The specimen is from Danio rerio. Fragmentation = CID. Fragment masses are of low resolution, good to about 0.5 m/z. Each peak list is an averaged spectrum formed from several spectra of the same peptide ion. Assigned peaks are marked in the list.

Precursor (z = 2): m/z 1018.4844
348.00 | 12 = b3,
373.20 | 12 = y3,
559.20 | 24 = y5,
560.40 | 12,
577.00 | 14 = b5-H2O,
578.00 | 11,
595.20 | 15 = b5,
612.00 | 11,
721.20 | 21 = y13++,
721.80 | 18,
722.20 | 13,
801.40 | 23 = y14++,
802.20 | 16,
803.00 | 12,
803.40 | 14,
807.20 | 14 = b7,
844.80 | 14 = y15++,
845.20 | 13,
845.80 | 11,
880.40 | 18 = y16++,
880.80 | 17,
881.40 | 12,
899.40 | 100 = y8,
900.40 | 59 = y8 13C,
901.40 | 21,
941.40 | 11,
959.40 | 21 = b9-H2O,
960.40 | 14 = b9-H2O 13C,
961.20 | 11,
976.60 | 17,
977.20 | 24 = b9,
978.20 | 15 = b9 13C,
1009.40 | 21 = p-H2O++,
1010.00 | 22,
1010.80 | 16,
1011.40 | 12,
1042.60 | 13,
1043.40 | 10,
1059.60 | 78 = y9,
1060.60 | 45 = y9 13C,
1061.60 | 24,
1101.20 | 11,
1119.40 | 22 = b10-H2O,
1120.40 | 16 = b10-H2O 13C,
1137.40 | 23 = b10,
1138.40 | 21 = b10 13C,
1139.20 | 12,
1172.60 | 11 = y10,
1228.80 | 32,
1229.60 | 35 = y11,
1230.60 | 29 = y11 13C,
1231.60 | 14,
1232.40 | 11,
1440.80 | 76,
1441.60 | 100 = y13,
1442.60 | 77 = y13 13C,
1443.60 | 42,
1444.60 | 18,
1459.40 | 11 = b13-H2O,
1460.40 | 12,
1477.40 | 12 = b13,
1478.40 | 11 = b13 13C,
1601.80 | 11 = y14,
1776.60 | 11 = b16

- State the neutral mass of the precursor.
  Take the m/z, subtract 1.00728, multiply what remains by 2, and you get 2034.954 Da.

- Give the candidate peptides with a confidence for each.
    FEASC(cam)PDGLC(cam)PGWSVILK | 99%

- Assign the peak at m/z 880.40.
  Identity of m/z 880.40: y16++ - the last 16 residues (ASCPDGLCPGWSVILK), charge 2+.

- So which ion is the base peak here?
  The peak at m/z 1441.60 is y13: the last 13 residues (PDGLCPGWSVILK), charge 1+.